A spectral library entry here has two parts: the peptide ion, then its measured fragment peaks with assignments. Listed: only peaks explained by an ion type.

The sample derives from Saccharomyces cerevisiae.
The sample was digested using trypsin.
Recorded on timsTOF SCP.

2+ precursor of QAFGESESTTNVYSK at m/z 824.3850
347.176 84 b3
397.208 48 y3
515.224 48 b5-H2O
533.237 100 b5
620.262 32 b6
642.796 72 y12-NH3 2+
693.367 44 y6-H2O
724.829 47 y13 2+
815.880 44 p-NH3 2+
816.383 52 p-NH3 2+ 13C
899.452 34 y8
1038.445 47 b10
1115.539 40 y10
Chance of being right: 0.99

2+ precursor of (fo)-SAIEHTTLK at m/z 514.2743
300.155 20 b3
361.240 21 y3
368.156 17 EHT internal
429.202 19 b4
456.766 26 y8 2+
462.297 18 y4
505.265 62 p-H2O 2+
581.341 11 y5-H2O
599.352 61 y5
728.398 100 y6
750.345 24 b7-H2O
768.365 16 b7
863.431 46 b8-H2O
881.434 26 b8
Chance of being right: 0.85